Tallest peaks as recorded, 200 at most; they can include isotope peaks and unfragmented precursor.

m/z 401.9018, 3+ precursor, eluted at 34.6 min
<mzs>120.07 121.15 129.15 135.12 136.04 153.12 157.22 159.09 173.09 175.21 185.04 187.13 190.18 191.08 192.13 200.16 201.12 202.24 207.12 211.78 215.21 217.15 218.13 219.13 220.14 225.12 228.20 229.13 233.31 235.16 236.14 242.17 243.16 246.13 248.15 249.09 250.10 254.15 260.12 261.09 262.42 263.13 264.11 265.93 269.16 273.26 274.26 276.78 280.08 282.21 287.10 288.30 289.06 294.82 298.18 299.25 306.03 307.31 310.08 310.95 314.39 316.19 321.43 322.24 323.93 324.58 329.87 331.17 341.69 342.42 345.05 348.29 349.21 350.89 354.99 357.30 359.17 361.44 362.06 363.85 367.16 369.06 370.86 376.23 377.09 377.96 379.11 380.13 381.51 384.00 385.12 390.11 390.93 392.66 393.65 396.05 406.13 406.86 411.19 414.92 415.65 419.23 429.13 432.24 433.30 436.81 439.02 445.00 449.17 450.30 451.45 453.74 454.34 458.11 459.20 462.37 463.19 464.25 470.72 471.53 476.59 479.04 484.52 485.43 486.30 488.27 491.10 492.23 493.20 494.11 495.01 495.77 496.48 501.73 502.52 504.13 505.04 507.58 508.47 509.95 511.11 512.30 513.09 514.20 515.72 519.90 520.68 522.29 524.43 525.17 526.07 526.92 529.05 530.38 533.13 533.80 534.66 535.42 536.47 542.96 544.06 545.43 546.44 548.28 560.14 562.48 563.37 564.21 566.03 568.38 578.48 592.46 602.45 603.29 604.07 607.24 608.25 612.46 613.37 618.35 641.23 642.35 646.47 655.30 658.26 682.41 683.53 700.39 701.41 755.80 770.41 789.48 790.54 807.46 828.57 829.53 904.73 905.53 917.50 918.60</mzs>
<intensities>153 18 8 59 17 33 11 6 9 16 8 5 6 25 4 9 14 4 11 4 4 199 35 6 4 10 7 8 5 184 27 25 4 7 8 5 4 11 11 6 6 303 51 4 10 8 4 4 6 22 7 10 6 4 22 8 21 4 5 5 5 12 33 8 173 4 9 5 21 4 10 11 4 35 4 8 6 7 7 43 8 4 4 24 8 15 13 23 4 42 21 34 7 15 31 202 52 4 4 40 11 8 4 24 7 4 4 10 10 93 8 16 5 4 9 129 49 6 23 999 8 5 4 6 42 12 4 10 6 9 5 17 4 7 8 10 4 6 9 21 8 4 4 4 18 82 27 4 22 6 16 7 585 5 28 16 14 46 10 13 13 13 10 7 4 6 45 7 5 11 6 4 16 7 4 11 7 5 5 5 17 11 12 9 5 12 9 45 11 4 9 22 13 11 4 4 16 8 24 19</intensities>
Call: FDIQHIYK[Label:13C(6)]K[Label:13C(6)]
Estimated probability: 99%
PTMs: a heavy SILAC label on K8 and a heavy SILAC label on K9
Elemental formula: C45[13C]12H86N14O14
Calculated mass: 1202.6851 Da
Explained intensity: 57%
Bonds covered: 8 of 8
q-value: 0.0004
From protein: Ribonuclease 2B (Rnase2b, O35292)
Neutral mass: 1202.684 Da
Marked peaks:
153.12 y1 +K[Label:13C(6)]
450.30 y3 +YK[Label:13C(6)]
563.37 y4 +I
282.21 y4^2
700.39 y5 +H
350.89 y5^2
414.92 y6^2 +Q
471.53 y7^2 +I
529.05 y8^2 +D
263.13 b2 +FD
376.23 b3 +I
321.43 b5^2 +QH
917.50 b7 +IY
432.24 y3-H2O
462.37 y7-H2O^2
519.90 y8-H2O^2
235.16 a2
396.05 precursor-H2O^3
120.07 immonium F
377.09 b3 M+1
433.30 y3-H2O M+1
451.45 y3 M+1
564.21 y4 M+1
701.41 y5 M+1

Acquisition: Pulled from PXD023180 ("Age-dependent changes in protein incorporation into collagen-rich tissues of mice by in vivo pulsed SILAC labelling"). Sampled organism(s): Mus musculus. Recorded for this sample: treatment: pulsed SILAC heavy lysine diet. Protein cleavage by trypsin. Fragmentation technique: CID. Fragment masses are of low resolution, good to about 0.5 m/z.